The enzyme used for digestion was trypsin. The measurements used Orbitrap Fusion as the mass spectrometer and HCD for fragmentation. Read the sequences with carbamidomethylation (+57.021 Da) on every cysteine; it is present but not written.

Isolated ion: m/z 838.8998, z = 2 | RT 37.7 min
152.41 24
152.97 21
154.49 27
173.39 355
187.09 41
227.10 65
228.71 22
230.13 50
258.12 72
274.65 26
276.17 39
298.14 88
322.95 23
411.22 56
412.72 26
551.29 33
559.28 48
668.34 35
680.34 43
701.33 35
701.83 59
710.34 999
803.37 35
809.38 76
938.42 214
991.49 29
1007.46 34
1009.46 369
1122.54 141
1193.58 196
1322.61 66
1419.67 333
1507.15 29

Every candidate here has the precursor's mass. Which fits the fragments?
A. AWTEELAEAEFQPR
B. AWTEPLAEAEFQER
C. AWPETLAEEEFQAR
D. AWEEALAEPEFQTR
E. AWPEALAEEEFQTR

The answer is E, AWPEALAEEEFQTR.

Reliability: firm
Ions assigned: 227.10 internal PE, 230.13 a2, 258.12 b2, 276.17 y2, 298.14 internal PEA, 411.22 internal PEAL, 551.29 y4, 668.34 b6, 680.34 y5, 701.33 y12-H2O 2+, 701.83 y12-NH3 2+, 710.34 y12 2+, 803.37 y13 2+, 809.38 y6, 938.42 y7, 1009.46 y8, 1122.54 y9, 1193.58 y10, 1322.61 y11, 1419.67 y12